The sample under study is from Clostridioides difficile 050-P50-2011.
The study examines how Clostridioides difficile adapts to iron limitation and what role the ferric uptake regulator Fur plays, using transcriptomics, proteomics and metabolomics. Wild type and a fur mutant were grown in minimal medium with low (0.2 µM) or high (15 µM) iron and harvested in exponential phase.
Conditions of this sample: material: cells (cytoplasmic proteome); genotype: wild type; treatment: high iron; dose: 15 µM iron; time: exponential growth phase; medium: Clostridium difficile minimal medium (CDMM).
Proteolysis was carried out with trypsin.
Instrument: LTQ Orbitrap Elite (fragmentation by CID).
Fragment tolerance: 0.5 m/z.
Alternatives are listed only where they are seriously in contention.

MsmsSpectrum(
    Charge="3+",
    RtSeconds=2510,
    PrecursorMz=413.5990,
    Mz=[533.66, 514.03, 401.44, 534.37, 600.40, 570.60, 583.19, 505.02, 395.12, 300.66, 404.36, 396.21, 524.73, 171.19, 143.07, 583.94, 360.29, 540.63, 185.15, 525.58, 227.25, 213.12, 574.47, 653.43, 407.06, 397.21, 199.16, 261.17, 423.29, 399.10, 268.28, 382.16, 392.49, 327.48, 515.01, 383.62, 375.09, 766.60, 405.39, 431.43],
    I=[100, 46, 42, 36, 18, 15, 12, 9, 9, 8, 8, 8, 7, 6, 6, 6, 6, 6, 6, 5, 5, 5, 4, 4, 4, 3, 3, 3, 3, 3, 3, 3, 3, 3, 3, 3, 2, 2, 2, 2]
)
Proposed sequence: VLNKPLTIVGGK
ID confidence: very strong, 99%
Formula: C57H103N15O15; Theoretical neutral mass: 1237.7758 Da; Observed mass: 1237.775 Da
Fragment assignments:
  185.15 a2
  213.12 b2
  261.17 y3
  360.29 y4
  505.02 y10-18^2
  514.03 y10^2
  534.37 b5-18
  570.60 y11^2
  574.47 y6
  766.60 b7